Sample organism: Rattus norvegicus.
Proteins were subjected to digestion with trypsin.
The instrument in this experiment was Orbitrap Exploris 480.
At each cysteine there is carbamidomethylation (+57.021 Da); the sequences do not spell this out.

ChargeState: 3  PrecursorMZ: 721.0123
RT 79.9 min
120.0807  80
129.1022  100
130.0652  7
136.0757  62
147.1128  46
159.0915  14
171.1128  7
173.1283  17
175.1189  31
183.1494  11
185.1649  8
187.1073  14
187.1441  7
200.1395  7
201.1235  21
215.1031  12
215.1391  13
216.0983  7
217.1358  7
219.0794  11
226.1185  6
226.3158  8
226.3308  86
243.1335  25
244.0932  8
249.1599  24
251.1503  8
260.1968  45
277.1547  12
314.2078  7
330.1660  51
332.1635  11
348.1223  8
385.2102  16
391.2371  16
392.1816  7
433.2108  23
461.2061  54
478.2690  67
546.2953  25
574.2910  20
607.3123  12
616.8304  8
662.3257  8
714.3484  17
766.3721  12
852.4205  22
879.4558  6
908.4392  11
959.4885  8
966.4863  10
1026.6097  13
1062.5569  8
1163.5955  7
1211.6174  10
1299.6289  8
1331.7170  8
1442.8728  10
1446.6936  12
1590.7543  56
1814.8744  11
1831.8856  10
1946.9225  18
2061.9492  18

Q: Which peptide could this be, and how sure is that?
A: VDDQIYSEFRENFETLR (near certain)

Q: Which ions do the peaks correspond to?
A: 175.1189 -> y1; 908.4392 -> y7; 1211.6174 -> y9; 714.3484 -> y11^2; 1590.7543 -> y12; 852.4205 -> y13^2; 1831.8856 -> y14; 1946.9225 -> y15; 2061.9492 -> y16; 215.1031 -> b2; 662.3257 -> y10-NH3^2; 1814.8744 -> y14-NH3; 187.1073 -> a2; 120.0807 -> imm F; 136.0757 -> imm Y

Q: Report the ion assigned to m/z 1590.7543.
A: m/z 1590.7543 represents y12, namely the last 12 residues (YSEFRENFETLR), charge 1+.